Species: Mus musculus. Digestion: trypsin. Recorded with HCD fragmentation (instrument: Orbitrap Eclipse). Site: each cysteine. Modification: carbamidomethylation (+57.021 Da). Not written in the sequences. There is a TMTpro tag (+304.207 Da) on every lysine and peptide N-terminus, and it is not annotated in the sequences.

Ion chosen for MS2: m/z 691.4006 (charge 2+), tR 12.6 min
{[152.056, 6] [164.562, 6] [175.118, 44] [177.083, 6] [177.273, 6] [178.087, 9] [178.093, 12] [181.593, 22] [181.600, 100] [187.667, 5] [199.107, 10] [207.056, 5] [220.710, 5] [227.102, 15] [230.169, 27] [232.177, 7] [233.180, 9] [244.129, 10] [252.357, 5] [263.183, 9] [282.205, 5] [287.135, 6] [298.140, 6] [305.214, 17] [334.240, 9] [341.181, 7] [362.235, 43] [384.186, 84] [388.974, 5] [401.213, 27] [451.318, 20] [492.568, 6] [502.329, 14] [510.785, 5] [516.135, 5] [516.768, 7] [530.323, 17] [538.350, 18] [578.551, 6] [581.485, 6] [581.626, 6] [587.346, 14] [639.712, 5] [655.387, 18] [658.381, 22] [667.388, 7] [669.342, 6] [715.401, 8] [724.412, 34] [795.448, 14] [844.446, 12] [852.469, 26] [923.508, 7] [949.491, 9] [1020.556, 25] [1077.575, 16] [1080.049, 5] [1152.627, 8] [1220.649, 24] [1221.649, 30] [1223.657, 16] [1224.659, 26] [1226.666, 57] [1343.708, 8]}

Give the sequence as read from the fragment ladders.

For the precursor at m/z 691.4006 in charge state 2+, the neutral mass is 1380.787 Da.

From a start of water plus a proton (19.018), the y ions read from the C-terminal end:
y1 451.318: +432.300 = K(+304.21)
y2 538.350: +87.032 = S
y3 667.388: +129.038 = E
y4 724.412: +57.024 = G
y5 795.448: +71.036 = A
y6 852.469: +57.021 = G
y7 923.508: +71.039 = A
y8 1020.556: +97.048 = P
Last y ion to whole peptide (MH+): 361.24 = G with the terminal +304.21

Take a proton (1.007) as the start and read the b series from the N-terminus:
b1 362.235: +361.228 = G with the terminal +304.21
b3 530.323: +168.088 = possibly A + P
b4 587.346: +57.023 = G
b5 658.381: +71.035 = A
b6 715.401: +57.020 = G
b7 844.446: +129.045 = E
MH+ minus water minus the last b ion: 519.34 = possibly K(+304.21) + S

The spectrum matches GPAGAGESK, whose calculated mass is 1380.786 Da.

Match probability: 0.99
Fragment ions: 362.235 = b1 | 724.412 = y4 | 852.469 = y6 | 1020.556 = y8 | 658.381 = b5 | 451.318 = y1 | 538.350 = y2 | 530.323 = b3 | 305.214 = whole tag | 587.346 = b4 | 795.448 = y5 | 502.329 = a3 | 844.446 = b7 | 334.240 = a1 | 715.401 = b6 | 923.508 = y7 | 667.388 = y3 | 510.785 = y8++